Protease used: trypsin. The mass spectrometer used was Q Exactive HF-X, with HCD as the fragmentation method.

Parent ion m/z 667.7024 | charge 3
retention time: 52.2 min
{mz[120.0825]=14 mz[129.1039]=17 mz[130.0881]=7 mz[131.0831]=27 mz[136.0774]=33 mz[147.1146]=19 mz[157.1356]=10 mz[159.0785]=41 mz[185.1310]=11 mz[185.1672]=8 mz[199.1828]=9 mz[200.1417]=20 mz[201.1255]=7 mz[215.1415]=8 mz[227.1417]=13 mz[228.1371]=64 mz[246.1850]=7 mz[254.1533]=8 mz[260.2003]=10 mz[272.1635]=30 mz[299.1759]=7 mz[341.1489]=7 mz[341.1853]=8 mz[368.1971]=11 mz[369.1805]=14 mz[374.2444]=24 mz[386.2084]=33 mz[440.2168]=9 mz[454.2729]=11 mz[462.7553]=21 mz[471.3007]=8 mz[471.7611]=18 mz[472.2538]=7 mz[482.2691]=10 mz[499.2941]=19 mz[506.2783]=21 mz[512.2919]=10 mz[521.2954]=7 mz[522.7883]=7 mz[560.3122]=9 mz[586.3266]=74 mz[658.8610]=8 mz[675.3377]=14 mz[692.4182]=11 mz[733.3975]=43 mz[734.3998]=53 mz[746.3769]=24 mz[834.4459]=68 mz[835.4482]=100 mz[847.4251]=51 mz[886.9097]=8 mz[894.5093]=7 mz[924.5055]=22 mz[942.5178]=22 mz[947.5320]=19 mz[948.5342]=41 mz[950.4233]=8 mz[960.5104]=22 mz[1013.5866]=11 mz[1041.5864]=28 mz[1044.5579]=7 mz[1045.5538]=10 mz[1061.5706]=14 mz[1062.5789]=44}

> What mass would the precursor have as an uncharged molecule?
A neutral mass of 2000.085 Da follows from (m/z − 1.00728) × 3.

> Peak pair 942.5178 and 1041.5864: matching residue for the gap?
The interval measures 99.0686 and matches valine (V), residue mass 99.0684.

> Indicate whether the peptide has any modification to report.
Negative.

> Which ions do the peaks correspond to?
147.11 = y1, 260.20 = y2, 560.31 = y5, 675.34 = y6, 746.38 = y7, 847.43 = y8, 960.51 = y9, 692.42 = b6, 942.52 = b8, 471.76 = b8++, 1041.59 = b9, 521.30 = b9++, 129.10 = y1-H2O, 130.09 = y1-NH3, 924.51 = b8-H2O, 462.76 = b8-H2O++, 512.29 = b9-H2O++, 1013.59 = a9, 136.08 = immonium Y

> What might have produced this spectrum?
1) PLRLPDYSVITADNADIK | very high

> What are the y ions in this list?
y1, y2, y5, y6, y7, y8 and y9.

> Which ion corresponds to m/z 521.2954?
The peak at m/z 521.2954 is b9++: the first 9 residues (PLRLPDYSV), charge 2+.

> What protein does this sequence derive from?
SPFH domain-containing protein (KIJ07_06450, A0ABS7V524, Leuconostoc gelidum), residues 48 to 65 (shared; other genes: 1).